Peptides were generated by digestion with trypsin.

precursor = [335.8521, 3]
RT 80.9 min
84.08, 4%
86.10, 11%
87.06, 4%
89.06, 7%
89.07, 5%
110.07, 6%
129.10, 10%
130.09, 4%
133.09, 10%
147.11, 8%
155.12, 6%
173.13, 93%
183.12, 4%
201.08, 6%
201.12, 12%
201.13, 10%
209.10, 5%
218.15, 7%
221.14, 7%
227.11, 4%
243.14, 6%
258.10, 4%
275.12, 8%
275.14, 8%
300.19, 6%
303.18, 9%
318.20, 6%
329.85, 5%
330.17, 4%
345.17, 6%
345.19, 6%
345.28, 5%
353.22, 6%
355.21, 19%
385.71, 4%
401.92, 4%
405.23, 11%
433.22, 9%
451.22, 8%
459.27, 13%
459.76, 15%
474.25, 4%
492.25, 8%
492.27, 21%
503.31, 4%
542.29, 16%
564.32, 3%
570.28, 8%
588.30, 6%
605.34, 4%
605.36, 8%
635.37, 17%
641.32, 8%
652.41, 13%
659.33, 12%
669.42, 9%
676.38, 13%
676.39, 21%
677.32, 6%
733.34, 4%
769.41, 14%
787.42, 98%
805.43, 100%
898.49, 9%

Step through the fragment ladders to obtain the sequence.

The precursor ion at m/z 335.8521 carries charge 3+, so its neutral mass is 1004.534 Da.

The y series goes from the C-terminus, and its starting value is water plus a proton (19.018):
y1 147.11: +128.09 = K
y2 218.15: +71.04 = A
y3 355.21: +137.06 = H
y4 492.27: +137.06 = H
y5 605.36: +113.09 = L/I
y6 676.39: +71.03 = A
y7 805.43: +129.04 = E
Difference between MH+ and the last y ion: 200.11 = maybe L/I + S, or T + V; order not shown

What the steps support is (200.11 Da)EALHHAK; they leave the rest open. L is written for L/I.

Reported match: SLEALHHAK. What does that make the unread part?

SL weighs 200.116, for the gap of 200.11.
Its calculated mass is 1004.540 Da, and the precursor gives 1004.534.

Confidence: 99%
Identified fragments:
147.11	y1
218.15	y2
355.21	y3
492.27	y4
605.36	y5
303.18	y5++
676.39	y6
805.43	y7
459.76	y8++
330.17	b3
129.10	y1-H2O
130.09	y1-NH3
787.42	y7-H2O
173.13	a2
329.85	p-H2O+++
209.10	int. HA
86.10	Imm-L/I
110.07	Imm-H